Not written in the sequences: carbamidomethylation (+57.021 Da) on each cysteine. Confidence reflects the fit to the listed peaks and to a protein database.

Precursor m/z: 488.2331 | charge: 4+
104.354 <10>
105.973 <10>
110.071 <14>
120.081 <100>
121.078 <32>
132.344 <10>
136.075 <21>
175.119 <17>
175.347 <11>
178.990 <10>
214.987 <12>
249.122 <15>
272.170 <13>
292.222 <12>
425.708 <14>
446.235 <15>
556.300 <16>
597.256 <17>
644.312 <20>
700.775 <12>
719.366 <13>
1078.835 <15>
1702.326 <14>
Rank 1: FERPNLGGNDMYHFPR
Confidence in the match: probable, 90%
Alternative assignments: none in contention
Modifications: none
Molecular formula: C87H124N26O24S
Backbone bonds with an ion: 7 of 15
Measured neutral mass: 1948.903 Da
Residues whose order the peaks leave open: F1-N5, G7-D10, H13-F14
Assigned peaks: 120.08 = immonium F | 136.08 = immonium Y | 644.31 = b5 | 597.26 = y10^2+ | 175.12 = y1 | 556.30 = y4 | 249.12 = a2 | 425.71 = y6^2+ | 110.07 = immonium H | 272.17 = y2 | 719.37 = y5

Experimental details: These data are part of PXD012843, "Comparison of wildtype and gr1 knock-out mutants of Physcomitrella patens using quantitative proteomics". Sample origin: Physcomitrium patens. Conditions of this sample: material: protonema; treatment: low light; mixed genotypes: wild type background (plastid roGFP2 sensor line) and gr1 knockout. Digestion enzyme: trypsin. Instrument: Q Exactive; fragmentation: HCD.